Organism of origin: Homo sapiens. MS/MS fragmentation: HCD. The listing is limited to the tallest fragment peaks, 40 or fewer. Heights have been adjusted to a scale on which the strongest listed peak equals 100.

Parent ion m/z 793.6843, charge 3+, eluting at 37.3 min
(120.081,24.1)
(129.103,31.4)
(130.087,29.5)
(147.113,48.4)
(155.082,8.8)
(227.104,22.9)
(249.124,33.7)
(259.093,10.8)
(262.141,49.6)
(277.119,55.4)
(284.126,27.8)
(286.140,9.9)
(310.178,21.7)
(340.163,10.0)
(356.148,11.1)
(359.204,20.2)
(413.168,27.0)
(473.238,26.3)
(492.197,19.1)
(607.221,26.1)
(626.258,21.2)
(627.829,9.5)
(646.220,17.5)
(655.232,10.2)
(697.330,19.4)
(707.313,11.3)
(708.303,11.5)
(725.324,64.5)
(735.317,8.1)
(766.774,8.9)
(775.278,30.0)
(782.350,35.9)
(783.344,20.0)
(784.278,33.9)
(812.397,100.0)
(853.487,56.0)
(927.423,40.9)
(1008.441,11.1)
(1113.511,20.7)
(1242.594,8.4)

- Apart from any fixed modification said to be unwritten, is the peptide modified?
  Modifications to report: none.

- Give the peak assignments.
  129.10 y1-H2O
130.09 y1-NH3
147.11 y1
155.08 int. GP
227.10 int. PE
259.09 int. EE
284.13 int. GPE
310.18 y2
340.16 b3
356.15 int. PEE
413.17 int. GPEE
473.24 y3
626.26 b6
697.33 a7
707.31 b7-H2O
708.30 b7-NH3
725.32 b7
782.35 b8
812.40 y6
927.42 y7
1008.44 b10

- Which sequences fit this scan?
  1) HTTDNGVGPEEESVDPNQYYK, 99%

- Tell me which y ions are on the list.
  y1, y2, y3, y6 and y7.

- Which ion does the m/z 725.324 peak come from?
  The annotation at m/z 725.324 is b7, which stands for the first 7 residues (HTTDNGV), charge 1+.